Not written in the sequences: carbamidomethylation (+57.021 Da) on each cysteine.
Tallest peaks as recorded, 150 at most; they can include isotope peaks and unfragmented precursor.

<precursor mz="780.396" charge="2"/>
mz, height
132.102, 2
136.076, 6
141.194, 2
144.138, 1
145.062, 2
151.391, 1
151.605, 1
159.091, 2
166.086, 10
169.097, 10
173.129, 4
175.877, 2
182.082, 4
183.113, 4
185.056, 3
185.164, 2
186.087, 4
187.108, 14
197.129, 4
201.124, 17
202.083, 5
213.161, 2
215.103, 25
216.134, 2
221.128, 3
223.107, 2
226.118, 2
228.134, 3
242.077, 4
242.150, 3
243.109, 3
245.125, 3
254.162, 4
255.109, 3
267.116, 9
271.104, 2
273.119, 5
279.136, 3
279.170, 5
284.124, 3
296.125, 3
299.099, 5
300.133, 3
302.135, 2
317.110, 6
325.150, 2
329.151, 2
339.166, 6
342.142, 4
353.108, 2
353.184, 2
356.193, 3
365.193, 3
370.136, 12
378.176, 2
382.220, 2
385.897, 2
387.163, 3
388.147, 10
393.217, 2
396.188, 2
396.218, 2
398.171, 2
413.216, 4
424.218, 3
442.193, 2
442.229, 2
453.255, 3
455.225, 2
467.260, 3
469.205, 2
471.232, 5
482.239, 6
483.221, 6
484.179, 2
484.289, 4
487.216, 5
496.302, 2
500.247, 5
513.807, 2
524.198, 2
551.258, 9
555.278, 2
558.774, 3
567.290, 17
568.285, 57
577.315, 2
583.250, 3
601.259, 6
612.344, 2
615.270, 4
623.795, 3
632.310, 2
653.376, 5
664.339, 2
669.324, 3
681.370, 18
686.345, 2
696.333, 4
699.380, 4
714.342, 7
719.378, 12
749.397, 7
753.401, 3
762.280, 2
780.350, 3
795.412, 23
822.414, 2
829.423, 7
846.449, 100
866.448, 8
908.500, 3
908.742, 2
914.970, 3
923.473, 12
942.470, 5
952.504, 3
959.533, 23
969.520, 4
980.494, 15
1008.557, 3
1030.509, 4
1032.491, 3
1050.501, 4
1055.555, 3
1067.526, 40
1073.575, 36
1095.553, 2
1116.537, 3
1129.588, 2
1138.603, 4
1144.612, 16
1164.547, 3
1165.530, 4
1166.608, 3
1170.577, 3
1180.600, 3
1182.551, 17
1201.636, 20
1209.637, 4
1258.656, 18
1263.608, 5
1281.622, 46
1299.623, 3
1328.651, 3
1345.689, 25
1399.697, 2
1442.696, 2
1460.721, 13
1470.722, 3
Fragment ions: 166.086 y1; 279.170 y2; 749.397 y6; 846.449 y7; 959.533 y8; 1073.575 y9; 1144.612 y10; 1201.636 y11; 1258.656 y12; 1345.689 y13; 1460.721 y14; 215.103 b2; 302.135 b3; 487.216 b6; 601.259 b7; 714.342 b8; 1095.553 b11; 1281.622 b13; 829.423 y7-NH3; 1328.651 y13-NH3; 664.339 y13-H2O²⁺; 1442.696 y14-H2O; 284.124 b3-H2O; 398.171 b5-H2O; 469.205 b6-H2O; 583.250 b7-H2O; 696.333 b8-H2O; 1263.608 b13-H2O; 632.310 b13-H2O²⁺; 187.108 a2; 686.345 a8; 145.062 int SG; 186.087 int AN; 202.083 int SGG; 228.134 int NL; 243.109 int GAN; 254.162 int PR; 273.119 int SGGA; 300.133 int GGAN; 317.110 int DSGG; 356.193 int GANL; 382.220 int PRQ; 453.255 int PRQA; 471.232 int RQAD; 568.285 int PRQAD; 681.370 int PRQADI
Candidate: VDSGGANLPRQADIF
Confidence: 99%
Matched intensity: 53%
Source protein: Probable methylcrotonoyl-CoA carboxylase beta chain, mitochondrial (mccc-2, P34385)
Protein positions: 216-230
Species: Caenorhabditis elegans

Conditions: In terms of species, the sample is from Caenorhabditis elegans. Experimental condition: strain: syp-4::ha(ie29); gfp::cosa-1(meIs8); genotype: HA-tagged SYP-4, GFP-tagged COSA-1; material: meiotic nuclei from germline; time: young adult (48 hours after L1); medium: peptone-enriched nematode growth medium with E. coli OP50; treatment: bait: anti-HA antibody (SYP-4::HA); extract: anti-HA immunoprecipitation, in-gel digestion. The protein sample was treated with chymotrypsin for digestion.